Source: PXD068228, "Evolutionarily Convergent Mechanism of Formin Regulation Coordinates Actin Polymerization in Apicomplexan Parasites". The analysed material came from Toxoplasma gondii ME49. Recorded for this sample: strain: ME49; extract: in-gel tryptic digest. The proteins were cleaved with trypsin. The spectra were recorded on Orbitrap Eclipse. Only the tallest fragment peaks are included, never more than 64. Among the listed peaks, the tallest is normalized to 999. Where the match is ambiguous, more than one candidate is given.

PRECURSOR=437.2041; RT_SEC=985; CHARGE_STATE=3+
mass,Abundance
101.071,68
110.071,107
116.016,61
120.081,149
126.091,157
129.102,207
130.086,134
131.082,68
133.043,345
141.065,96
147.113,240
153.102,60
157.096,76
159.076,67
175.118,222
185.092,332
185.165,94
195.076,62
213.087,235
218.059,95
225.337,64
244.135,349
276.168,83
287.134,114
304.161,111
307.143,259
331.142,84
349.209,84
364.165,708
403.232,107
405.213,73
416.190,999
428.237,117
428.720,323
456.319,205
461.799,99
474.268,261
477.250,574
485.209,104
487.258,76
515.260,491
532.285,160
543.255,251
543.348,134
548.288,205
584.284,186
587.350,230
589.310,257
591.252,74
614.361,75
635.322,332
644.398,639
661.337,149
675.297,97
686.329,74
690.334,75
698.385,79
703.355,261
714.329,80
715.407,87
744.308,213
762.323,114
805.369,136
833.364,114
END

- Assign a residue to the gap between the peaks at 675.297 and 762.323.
  Gap 87.026: serine (S), residue mass 87.032.

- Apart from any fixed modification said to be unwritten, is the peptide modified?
  Yes. The peptide carries the following: carbamidomethylation on C6 and carbamidomethylation on C11.

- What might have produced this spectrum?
  SRGDVC[Carbamidomethyl]SAIGC[Carbamidomethyl]K
ID confidence: firm, 99%
Other candidates: none close

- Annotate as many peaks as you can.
  - b4, 416.190
- y3, 364.165
- y4, 477.250
- b5, 515.260
- imm C(cam), 133.043
- y6, 635.322
- y2, 307.143
- y1, 147.113
- b7-18, 744.308
- y1-18, 129.102
- y5, 548.288
- a8, 805.369
- y1-17, 130.086
- b8, 833.364
- b7, 762.323
- b6, 675.297
- internal-IGC[Carbamidomethyl], 331.142

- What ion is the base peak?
  You are looking at b4 at m/z 416.190, which corresponds to the first 4 residues (SRGD), charge 1+.